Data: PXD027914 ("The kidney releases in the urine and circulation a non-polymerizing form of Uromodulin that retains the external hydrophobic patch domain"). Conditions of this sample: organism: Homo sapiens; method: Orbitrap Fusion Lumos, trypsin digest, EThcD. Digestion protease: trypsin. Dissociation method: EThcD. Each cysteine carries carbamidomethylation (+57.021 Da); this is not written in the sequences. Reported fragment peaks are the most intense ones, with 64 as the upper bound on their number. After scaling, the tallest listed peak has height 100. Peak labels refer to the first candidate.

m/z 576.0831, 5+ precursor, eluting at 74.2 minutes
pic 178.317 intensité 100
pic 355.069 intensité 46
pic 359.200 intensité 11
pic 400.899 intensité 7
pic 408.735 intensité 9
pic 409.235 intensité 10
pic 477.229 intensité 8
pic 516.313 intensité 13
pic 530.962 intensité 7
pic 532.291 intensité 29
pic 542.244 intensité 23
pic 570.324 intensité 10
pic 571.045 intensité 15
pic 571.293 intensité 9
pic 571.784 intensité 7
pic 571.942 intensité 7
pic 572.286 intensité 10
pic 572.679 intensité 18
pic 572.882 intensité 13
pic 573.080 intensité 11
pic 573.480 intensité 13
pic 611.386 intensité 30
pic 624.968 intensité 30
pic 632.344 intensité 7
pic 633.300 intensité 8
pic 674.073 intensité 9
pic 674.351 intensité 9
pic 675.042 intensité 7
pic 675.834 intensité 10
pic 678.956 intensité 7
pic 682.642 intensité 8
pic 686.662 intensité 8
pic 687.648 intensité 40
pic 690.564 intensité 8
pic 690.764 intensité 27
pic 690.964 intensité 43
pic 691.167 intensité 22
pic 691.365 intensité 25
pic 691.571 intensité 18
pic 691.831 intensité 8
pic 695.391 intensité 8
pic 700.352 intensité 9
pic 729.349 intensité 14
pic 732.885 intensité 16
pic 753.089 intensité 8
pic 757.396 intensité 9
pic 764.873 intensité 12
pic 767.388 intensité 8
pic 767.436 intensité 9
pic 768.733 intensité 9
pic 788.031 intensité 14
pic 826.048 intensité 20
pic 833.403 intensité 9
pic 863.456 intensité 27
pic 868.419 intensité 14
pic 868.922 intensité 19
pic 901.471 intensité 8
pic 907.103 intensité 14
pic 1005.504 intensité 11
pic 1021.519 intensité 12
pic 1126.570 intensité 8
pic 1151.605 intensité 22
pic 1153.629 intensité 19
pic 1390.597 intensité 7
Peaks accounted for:
* 1021.519 = y8
* 687.648 = y17+++
* 1005.504 = z8
* 571.784 = z9++ +H
* 675.834 = z11++ +HA
* 571.942 = z14+++ +HPE
* 788.031 = z20+++
* 826.048 = z21+++ +N
* 570.324 = b6
* 516.313 = c5
* 868.419 = c16++
* 624.968 = c17+++ +H
* 686.662 = c19+++ +QG
* 729.349 = c20+++ +Q
* 907.103 = c24+++
* 691.365 = y5-NH3
* 572.679 = precursor-NH3^5
* 572.286 = z9++ isotope
* 572.882 = precursor-NH3^5 isotope
* 573.080 = precursor-NH3^5 2nd isotope
* 868.922 = c16++ isotope
Best candidate: IASLNAFVGCNHPEHAHQGQFLICR (90%)
Formula: C125H190N40O35S2 | Theoretical neutral mass: 2875.3759 Da | Matched intensity: 32% | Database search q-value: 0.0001 | Observed mass: 2875.379 Da | Order taken from the database: I1-L4, F7-V8, G9-N11, H12-E14, H15-A16, Q18-G19, F21-C24